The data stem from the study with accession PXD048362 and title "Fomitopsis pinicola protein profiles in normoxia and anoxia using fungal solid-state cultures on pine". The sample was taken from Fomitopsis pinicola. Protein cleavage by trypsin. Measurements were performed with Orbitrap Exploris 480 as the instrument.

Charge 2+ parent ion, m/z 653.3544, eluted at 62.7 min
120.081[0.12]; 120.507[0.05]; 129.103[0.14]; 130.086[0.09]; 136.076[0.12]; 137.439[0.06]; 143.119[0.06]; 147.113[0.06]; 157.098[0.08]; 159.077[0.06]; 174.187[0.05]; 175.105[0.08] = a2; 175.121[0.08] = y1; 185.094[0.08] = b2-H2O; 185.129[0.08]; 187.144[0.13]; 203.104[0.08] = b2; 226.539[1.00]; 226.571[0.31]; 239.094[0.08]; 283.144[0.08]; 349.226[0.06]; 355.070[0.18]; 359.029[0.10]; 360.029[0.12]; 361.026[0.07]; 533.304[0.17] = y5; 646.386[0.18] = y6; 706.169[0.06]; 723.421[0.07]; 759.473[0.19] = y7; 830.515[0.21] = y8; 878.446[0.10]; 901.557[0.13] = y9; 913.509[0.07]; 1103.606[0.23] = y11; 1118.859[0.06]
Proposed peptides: {"TTSDAALLSSLAR": "very strong, 99%"}
Modifications: none
Formula: C54H96N16O21
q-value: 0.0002
From protein: Mitochondrial escape protein 2 (FOMPIDRAFT_152526, S8E6E8)
Residues: 404-416
Measured neutral mass: 1304.694 Da